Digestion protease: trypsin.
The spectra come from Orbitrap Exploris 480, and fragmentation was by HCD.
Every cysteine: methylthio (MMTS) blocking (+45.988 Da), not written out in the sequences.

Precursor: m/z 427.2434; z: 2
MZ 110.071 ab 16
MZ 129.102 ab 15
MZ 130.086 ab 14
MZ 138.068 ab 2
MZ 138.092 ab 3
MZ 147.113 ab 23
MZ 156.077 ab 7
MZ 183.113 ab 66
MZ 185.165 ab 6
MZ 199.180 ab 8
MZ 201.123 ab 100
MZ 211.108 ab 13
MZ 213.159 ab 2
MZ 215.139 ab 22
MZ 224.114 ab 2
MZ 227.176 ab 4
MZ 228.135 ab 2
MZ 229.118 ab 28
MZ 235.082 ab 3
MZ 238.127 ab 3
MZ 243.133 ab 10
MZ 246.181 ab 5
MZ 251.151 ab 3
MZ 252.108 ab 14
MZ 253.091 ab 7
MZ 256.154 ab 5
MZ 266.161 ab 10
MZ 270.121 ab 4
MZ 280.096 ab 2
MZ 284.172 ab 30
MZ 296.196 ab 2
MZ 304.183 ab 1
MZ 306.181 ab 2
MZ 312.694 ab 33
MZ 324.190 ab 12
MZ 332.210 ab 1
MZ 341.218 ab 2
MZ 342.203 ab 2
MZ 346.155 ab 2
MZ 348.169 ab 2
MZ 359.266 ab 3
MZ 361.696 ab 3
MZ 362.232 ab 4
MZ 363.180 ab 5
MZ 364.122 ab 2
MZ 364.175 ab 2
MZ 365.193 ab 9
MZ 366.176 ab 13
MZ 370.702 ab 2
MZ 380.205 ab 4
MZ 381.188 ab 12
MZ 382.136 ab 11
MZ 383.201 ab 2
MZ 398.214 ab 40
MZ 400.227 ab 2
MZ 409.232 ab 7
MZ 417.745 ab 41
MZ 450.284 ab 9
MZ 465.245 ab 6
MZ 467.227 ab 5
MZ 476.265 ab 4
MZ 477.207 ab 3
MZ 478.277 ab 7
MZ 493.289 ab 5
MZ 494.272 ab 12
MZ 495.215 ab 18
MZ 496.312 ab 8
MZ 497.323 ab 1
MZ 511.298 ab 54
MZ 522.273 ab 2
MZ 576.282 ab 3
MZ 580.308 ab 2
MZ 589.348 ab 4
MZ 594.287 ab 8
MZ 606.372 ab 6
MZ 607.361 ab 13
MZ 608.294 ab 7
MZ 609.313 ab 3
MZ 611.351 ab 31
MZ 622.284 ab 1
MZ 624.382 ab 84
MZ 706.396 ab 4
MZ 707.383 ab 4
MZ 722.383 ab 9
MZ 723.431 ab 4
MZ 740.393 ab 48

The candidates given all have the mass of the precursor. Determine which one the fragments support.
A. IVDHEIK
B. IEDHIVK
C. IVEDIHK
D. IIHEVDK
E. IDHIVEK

Answer: B

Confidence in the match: 90%
Assigned peaks: 110.071 (immonium H) | 129.102 (y1-H2O) | 130.086 (y1-NH3) | 147.113 (y1) | 215.139 (a2) | 243.133 (b2) | 246.181 (y2) | 306.181 (y5^2+) | 359.266 (y3) | 361.696 (y6-H2O^2+) | 364.122 (internal EDH-H2O) | 366.176 (internal DHI) | 370.702 (y6^2+) | 382.136 (internal EDH) | 465.245 (internal DHIV) | 467.227 (a4) | 477.207 (b4-H2O) | 495.215 (b4) | 580.308 (a5) | 608.294 (b5) | 611.351 (y5) | 707.383 (b6) | 722.383 (y6-H2O) | 740.393 (y6)